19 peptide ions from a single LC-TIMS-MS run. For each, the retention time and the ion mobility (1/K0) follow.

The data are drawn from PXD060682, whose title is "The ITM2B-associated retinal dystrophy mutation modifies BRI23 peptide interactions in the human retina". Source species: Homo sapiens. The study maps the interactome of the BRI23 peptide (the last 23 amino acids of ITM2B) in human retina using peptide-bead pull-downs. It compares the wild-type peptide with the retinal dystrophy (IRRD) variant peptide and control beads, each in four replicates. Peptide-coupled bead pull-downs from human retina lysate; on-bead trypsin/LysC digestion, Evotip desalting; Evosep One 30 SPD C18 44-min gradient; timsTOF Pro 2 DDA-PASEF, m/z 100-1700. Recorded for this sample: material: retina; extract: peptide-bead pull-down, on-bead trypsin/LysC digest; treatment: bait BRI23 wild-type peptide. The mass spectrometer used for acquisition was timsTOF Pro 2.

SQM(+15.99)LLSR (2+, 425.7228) RT 14.7 min; 1/K0 = 0.776
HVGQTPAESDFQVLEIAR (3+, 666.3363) RT 32.6 min; 1/K0 = 0.946
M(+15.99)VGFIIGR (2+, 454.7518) RT 27.1 min; 1/K0 = 0.800
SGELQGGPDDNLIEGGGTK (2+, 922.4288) RT 20.6 min; 1/K0 = 1.098
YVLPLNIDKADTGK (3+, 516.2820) RT 29.6 min; 1/K0 = 0.853
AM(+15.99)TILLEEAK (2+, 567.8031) RT 30.5 min; 1/K0 = 0.901
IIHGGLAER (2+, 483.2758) RT 8.9 min; 1/K0 = 0.831
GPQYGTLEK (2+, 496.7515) RT 11.4 min; 1/K0 = 0.832
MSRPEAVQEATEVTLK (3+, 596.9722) RT 22.5 min; 1/K0 = 0.902
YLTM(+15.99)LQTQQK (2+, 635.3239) RT 14.7 min; 1/K0 = 0.946
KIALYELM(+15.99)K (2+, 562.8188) RT 30.3 min; 1/K0 = 0.891
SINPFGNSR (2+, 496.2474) RT 18.6 min; 1/K0 = 0.796
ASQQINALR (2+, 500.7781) RT 11.7 min; 1/K0 = 0.828
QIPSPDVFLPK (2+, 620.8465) RT 34.9 min; 1/K0 = 0.931
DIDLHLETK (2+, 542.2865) RT 21.8 min; 1/K0 = 0.879
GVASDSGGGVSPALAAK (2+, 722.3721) RT 15.0 min; 1/K0 = 0.999
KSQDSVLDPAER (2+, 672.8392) RT 11.5 min; 1/K0 = 0.967
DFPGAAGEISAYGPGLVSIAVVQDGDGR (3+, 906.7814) RT 42.1 min; 1/K0 = 1.164
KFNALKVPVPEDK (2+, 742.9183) RT 20.6 min; 1/K0 = 1.030